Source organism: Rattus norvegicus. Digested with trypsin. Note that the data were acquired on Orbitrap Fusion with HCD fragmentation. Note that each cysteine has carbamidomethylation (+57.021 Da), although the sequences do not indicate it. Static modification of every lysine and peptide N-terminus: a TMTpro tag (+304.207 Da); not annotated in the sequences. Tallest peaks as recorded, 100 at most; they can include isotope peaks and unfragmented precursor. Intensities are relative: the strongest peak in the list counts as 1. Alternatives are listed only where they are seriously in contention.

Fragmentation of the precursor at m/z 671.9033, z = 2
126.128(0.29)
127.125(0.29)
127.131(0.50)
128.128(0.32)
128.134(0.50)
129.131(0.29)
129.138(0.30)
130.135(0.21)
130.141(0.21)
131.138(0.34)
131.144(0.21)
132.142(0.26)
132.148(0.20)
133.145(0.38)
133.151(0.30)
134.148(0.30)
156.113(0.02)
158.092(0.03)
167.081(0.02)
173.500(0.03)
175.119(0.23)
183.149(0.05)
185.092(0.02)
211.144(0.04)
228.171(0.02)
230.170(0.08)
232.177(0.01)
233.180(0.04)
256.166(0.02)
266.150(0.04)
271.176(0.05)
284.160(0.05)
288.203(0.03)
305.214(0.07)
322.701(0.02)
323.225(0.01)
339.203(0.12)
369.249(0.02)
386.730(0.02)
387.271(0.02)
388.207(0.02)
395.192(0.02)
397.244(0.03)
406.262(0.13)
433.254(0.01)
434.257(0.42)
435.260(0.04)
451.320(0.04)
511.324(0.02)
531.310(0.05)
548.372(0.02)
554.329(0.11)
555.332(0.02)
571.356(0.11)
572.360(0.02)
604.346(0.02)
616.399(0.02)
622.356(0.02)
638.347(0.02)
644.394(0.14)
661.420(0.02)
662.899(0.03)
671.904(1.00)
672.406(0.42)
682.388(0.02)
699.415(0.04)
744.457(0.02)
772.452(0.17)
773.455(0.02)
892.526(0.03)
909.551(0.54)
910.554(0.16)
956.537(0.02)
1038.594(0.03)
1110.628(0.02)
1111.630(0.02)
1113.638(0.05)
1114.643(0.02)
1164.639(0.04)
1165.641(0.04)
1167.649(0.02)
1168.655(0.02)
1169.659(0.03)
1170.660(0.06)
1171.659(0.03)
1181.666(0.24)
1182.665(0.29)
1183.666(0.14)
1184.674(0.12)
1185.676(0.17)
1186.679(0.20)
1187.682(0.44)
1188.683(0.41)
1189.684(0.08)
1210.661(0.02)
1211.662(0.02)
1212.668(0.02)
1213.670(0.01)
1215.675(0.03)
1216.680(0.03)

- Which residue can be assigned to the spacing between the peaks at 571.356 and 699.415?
  Gap 128.059: glutamine (Q), residue mass 128.059.

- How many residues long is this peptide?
  It has 9 residues.

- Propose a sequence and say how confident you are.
  EPIQPSVLR (99%)

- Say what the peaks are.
  126.13 (tag reporter) | 127.13 (tag reporter) | 127.13 (tag reporter) | 128.13 (tag reporter) | 128.13 (tag reporter) | 129.13 (tag reporter) | 129.14 (tag reporter) | 130.14 (tag reporter) | 130.14 (tag reporter) | 131.14 (tag reporter) | 131.14 (tag reporter) | 132.14 (tag reporter) | 132.15 (tag reporter) | 133.15 (tag reporter) | 133.15 (tag reporter) | 134.15 (tag reporter) | 158.09 (y1-NH3) | 167.08 (int(PS-H2O)) | 175.12 (y1) | 183.15 (int(PI-CO)) | 185.09 (int(PS)) | 211.14 (int(PI)) | 266.15 (int(PSV-H2O)) | 271.18 (y2-NH3) | 284.16 (int(PSV)) | 288.20 (y2) | 305.21 (whole tag) | 339.20 (int(PIQ)) | 387.27 (y3) | 397.24 (int(PSVL)) | 406.26 (a1) | 434.26 (b1) | 435.26 (b1 isotope) | 531.31 (b2) | 554.33 (y5-NH3) | 555.33 (y5-NH3 isotope) | 571.36 (y5) | 572.36 (y5 isotope) | 616.40 (a3) | 622.36 (int(PIQPSV)) | 644.39 (b3) | 662.90 (parent-H2O 2+) | 671.90 (parent 2+) | 672.41 (parent 2+ isotope) | 682.39 (y6-NH3) | 699.42 (y6) | 744.46 (a4) | 772.45 (b4) | 773.46 (b4 isotope) | 892.53 (y8-NH3) | 909.55 (y8) | 910.55 (y8 isotope) | 956.54 (b6)